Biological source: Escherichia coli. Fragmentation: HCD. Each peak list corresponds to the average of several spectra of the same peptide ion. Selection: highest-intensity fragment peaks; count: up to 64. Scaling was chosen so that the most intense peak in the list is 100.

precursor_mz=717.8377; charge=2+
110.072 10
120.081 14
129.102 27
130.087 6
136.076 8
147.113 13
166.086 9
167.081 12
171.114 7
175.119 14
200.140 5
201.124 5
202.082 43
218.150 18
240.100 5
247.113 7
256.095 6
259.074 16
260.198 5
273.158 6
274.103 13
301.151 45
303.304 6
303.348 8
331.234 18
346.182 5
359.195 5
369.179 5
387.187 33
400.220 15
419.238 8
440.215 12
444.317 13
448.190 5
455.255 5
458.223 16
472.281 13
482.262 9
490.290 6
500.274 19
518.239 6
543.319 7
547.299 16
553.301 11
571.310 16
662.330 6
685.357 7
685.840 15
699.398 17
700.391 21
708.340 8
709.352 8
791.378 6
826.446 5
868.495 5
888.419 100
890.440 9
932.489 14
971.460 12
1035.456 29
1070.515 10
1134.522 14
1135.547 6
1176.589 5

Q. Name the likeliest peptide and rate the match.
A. SNVVM[Oxidation]PD[Methyl]DGAPFR
Est. probability: 0.90
Lower-ranked matches: SNVVM[Oxidation]PDD[Methyl]GAPFR - 0.05
Localization is not certain.

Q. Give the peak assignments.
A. 888.42 is y8, 301.15 is b3, 202.08 is b2, 387.19 is y7-H2O^2, 1035.46 is y9, 547.30 is y5, 685.84 is parent-CH4SO^2, 400.22 is b4, 175.12 is y1, 1134.52 is y10, 120.08 is imm F, 971.46 is y9-CH4SO, 1070.52 is y10-CH4SO, 709.35 is b7-CH4SO, 419.24 is y3, 247.11 is int(VM[Oxidation]), 518.24 is y9^2, 273.16 is a3, 791.38 is y7, 662.33 is y6, 346.18 is int(VVM[Oxidation])

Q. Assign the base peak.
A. For m/z 888.419, the assignment is y8: the last 8 residues (PDDGAPFR), charge 1+.

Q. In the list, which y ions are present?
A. y1, y3, y5, y6, y7, y8, y9 and y10.

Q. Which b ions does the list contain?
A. b2, b3 and b4.